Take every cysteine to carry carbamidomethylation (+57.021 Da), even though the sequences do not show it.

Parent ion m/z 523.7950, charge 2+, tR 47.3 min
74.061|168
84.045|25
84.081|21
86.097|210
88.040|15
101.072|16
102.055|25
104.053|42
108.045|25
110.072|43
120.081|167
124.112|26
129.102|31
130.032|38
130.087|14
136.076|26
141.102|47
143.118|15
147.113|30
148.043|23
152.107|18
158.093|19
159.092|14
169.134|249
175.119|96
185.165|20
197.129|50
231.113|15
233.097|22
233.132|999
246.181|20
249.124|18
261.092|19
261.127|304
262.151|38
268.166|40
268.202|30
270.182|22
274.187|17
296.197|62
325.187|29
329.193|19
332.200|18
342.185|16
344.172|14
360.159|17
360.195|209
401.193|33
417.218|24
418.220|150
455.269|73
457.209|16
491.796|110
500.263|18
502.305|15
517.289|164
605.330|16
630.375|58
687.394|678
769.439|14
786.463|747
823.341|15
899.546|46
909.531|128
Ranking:
- M(+15.99)IVGLVGWR 99%
PTMs: oxidation on M1; Calculated monoisotopic mass: 1045.5743 Da; Intensity explained: 72%; Bond coverage: 7 of 8; Organism: Cupriavidus necator; Measured neutral mass: 1045.575 Da
Fragment annotation: [(175.119, "y1 +R"), (418.220, "y3 +GW"), (517.289, "y4 +V"), (630.375, "y5 +L"), (687.394, "y6 +G"), (786.463, "y7 +V"), (899.546, "y8 +I"), (261.127, "b2 +M(+15.99)I"), (360.195, "b3 +V"), (417.218, "b4 +G"), (158.093, "y1-NH3"), (344.172, "y2-NH3"), (401.193, "y3-NH3"), (500.263, "y4-NH3"), (769.439, "y7-NH3"), (197.129, "b2-CH4SO"), (296.197, "b3-CH4SO"), (342.185, "b3-H2O"), (233.132, "a2"), (332.200, "a3"), (491.796, "parent-CH4SO(2+)"), (270.182, "int. IVG"), (86.097, "L/I immonium"), (104.053, "M immonium"), (159.092, "W immonium")]

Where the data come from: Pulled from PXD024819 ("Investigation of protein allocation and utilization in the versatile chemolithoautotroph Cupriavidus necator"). Sample origin: Cupriavidus necator H16. Conditions of this sample: strain: H16 (DSM 428); genome: GCA_000009285.2; material: whole cells; setting: chemostat steady state; medium: minimal medium, ammonium limitation (fructose carbon source); dilution rate: 0.25 per hour. Proteins were cut into peptides with trypsin. MS instrument: Q Exactive HF | fragmentation: HCD.